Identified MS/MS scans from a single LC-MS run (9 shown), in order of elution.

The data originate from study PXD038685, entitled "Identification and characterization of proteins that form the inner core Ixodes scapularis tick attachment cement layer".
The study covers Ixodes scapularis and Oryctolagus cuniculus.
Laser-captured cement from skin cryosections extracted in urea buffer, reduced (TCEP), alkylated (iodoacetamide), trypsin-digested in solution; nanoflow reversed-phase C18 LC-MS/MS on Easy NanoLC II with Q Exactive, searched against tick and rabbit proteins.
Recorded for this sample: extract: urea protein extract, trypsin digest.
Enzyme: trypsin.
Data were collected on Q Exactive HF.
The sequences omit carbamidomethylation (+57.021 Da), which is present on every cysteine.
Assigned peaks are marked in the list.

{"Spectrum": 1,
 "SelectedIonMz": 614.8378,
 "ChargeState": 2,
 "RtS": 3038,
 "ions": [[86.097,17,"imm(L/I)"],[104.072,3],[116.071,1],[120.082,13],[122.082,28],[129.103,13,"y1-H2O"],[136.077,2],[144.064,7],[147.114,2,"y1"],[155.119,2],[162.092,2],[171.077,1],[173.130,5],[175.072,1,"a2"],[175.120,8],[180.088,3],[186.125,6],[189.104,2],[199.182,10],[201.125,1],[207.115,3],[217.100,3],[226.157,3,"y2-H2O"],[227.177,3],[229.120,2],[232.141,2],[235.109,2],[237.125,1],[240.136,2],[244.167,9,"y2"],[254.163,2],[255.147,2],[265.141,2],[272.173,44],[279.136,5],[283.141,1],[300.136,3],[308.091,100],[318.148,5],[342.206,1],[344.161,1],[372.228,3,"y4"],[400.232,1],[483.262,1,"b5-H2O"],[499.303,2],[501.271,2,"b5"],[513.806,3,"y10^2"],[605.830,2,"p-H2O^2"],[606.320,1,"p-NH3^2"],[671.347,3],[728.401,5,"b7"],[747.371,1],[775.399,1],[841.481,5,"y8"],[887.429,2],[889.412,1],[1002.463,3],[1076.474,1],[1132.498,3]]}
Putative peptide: SDGKLNLEGAPK
Match confidence: 90%
Molecular formula: C52H89N15O19
Theoretical neutral mass: 1227.6459 Da
Mass error: +12.3 ppm
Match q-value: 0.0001
Protein: Vitellogenin domain-containing protein (IscW_ISCW004526, B7PH02)
Order taken from the database: S1-D2, G3-K4, N6-L7, G9-A10

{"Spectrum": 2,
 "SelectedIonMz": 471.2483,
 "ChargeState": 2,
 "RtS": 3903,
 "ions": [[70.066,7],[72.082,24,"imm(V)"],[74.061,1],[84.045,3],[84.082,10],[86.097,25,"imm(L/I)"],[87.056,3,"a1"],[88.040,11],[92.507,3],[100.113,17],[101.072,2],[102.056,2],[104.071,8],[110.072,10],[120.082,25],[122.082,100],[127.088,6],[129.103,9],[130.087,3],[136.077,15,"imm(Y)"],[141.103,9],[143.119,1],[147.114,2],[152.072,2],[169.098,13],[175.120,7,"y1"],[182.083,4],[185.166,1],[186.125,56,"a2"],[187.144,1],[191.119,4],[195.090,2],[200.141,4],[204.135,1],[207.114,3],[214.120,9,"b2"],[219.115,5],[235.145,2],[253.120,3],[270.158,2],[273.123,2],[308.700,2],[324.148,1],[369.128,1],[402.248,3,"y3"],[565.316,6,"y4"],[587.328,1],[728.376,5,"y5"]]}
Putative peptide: NVYYNLR
Match confidence: 95%
Molecular formula: C43H64N12O12
Theoretical neutral mass: 940.4767 Da
Mass error: +5.7 ppm
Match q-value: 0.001
Protein: Putative alpha-macroglobulin (A0A4D5RM39)
Order taken from the database: N1-V2, N5-L6

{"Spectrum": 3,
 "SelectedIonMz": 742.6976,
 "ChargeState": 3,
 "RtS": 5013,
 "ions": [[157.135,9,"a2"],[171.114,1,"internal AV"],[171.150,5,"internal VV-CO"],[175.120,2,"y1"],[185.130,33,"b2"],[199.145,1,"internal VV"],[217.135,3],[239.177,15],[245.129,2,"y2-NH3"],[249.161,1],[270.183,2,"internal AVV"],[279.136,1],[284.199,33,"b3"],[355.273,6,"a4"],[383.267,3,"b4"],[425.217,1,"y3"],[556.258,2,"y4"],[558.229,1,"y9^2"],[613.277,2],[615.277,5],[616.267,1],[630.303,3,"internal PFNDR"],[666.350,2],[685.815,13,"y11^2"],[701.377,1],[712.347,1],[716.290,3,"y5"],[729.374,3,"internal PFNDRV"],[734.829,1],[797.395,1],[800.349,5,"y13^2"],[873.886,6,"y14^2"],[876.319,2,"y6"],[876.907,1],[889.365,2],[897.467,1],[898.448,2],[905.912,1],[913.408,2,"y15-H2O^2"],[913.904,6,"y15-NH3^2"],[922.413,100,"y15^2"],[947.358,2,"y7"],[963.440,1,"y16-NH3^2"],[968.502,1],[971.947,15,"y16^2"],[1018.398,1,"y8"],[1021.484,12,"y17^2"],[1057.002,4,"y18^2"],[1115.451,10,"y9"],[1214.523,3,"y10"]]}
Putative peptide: IAVVPFNDRVPAACCMYSR
Match confidence: 99%
Molecular formula: C96H152N28O27S3
Theoretical neutral mass: 2225.0544 Da
Mass error: +7.4 ppm
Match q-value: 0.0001
Protein: Putative salivary protein (8037993, Q4PN05)
Order taken from the database: N7-D8, Y17-S18

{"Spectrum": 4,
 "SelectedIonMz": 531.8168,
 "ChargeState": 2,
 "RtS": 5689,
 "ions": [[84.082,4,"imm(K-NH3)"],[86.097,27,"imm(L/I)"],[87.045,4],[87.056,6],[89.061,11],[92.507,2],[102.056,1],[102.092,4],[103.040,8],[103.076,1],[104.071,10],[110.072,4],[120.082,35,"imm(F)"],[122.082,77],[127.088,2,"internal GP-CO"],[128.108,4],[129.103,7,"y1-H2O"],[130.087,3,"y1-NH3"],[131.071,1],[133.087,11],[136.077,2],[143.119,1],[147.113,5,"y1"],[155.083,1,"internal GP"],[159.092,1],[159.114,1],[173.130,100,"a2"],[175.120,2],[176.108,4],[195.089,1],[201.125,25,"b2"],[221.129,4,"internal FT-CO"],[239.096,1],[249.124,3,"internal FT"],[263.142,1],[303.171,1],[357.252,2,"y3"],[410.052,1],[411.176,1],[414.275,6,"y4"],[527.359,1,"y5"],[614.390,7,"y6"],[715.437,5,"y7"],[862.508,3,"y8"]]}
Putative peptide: SLFTSIGPIK
Match confidence: 99%
Molecular formula: C50H83N11O14
Theoretical neutral mass: 1061.6121 Da
Mass error: +6.5 ppm
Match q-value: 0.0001
Protein: RNA-binding protein, putative (IscW_ISCW021980, B7QFY7)
Order taken from the database: S1-L2, P8-I9

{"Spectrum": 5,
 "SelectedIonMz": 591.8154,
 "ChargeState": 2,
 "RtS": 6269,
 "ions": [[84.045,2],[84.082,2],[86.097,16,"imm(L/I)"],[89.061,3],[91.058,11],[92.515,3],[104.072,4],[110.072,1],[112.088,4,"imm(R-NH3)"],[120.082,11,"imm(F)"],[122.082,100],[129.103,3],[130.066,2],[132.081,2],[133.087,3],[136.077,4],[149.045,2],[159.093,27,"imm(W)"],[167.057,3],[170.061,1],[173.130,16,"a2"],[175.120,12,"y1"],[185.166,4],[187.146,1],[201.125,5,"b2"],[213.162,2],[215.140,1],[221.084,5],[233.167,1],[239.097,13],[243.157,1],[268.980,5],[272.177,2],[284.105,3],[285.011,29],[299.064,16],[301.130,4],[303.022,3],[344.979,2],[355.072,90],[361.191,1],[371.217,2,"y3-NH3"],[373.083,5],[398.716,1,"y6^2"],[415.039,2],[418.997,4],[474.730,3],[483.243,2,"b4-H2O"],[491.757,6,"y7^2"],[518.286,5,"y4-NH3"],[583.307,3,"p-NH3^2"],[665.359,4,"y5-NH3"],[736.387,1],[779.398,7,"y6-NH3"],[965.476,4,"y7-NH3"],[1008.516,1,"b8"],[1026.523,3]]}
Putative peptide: SLWNFFGRR
Match confidence: 90%
Molecular formula: C56H79N17O12
Theoretical neutral mass: 1181.6094 Da
Mass error: +5.8 ppm
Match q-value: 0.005
Order taken from the database: S1-L2, N4-R8

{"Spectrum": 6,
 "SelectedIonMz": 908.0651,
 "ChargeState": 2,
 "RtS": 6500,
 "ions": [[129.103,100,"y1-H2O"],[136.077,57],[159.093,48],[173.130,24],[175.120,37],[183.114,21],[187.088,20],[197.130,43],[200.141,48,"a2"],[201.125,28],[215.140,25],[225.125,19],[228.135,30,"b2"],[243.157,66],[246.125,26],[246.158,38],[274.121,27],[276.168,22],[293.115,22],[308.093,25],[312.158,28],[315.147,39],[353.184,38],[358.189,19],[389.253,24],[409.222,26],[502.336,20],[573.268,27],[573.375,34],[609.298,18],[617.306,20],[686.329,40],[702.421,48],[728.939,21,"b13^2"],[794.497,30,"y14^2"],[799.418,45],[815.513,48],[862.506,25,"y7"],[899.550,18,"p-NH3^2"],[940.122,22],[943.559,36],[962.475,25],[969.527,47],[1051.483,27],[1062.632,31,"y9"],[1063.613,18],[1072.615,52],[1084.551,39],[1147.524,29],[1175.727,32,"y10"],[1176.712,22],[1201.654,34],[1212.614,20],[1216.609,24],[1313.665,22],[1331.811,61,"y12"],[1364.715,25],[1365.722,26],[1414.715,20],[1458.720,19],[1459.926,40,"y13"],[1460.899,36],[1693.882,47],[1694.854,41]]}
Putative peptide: NLKKGVLSIFQLDLVK
Match confidence: 90%
Molecular formula: C85H147N21O22
Theoretical neutral mass: 1814.1030 Da
Mass error: +7.0 ppm
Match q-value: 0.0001
Order taken from the database: N1-L2, G5-V6, S8-I9, F10-D13, L14-K16

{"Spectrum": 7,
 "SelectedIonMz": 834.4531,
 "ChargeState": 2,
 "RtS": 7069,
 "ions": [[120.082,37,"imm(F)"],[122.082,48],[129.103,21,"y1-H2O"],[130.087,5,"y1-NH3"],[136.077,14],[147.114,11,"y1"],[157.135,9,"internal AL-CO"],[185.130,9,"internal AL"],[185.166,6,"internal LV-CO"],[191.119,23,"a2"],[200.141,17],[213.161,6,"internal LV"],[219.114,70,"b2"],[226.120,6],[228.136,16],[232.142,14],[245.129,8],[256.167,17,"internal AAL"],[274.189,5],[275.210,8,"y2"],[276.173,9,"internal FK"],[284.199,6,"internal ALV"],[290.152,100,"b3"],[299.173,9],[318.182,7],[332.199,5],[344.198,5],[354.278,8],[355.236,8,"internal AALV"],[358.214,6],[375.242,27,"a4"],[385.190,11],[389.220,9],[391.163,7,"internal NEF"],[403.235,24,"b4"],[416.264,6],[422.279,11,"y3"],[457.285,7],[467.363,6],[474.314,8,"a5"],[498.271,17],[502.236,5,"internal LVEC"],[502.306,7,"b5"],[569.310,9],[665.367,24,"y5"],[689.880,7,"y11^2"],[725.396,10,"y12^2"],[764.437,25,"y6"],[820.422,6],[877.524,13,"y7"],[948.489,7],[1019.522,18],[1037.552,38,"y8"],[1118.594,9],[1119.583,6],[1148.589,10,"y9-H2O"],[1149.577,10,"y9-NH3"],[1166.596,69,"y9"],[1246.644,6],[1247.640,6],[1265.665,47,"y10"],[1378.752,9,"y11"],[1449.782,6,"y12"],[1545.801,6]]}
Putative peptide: FAALVECIVNEFKK
Match confidence: 99%
Molecular formula: C77H122N18O21S
Theoretical neutral mass: 1666.8753 Da
Mass error: +9.8 ppm
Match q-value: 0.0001
Protein: Putative conserved secreted protein (A0A4D5RMX9)
Order taken from the database: F1-A2, N10-E11

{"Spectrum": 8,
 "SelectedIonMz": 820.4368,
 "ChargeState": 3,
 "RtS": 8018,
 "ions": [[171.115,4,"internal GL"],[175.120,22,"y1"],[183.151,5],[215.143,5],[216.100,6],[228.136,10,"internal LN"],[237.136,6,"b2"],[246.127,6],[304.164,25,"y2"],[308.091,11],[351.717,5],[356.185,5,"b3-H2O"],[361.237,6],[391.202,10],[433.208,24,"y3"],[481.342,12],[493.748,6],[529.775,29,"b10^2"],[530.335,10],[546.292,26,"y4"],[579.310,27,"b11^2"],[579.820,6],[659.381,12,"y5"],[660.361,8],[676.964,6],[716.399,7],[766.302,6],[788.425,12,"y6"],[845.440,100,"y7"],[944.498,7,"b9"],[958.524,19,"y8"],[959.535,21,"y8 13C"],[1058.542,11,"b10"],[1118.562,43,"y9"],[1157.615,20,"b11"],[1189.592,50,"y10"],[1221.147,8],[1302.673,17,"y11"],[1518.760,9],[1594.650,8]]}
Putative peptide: VHHALESGLNVIACIGELLEER
Match confidence: 99%
Molecular formula: C106H175N31O34S
Theoretical neutral mass: 2458.2638 Da
Mass error: +10.0 ppm
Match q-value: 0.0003
Order taken from the database: V1-H2, H3-L9

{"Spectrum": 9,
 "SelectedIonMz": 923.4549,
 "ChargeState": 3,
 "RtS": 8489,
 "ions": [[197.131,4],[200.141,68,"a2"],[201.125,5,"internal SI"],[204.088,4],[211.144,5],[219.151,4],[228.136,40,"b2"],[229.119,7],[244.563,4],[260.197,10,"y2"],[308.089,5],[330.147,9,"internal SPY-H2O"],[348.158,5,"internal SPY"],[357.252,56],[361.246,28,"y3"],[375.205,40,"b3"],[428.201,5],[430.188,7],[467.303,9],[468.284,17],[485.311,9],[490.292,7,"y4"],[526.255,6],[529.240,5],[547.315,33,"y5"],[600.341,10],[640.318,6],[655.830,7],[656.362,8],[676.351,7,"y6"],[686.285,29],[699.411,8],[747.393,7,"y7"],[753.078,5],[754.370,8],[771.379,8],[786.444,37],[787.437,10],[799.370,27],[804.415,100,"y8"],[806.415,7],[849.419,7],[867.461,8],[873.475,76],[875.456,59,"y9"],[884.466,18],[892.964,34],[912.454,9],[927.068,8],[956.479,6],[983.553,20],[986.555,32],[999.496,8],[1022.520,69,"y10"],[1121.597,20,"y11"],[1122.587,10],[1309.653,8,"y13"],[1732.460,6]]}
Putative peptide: NIFFSPYSISTAMGMVFAGAEGETLK
Match confidence: 99%
Molecular formula: C126H190N28O38S2
Theoretical neutral mass: 2767.3237 Da
Mass error: +6.9 ppm
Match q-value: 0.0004
Order taken from the database: N1-I2, F4-M13, G14-M15, L25-K26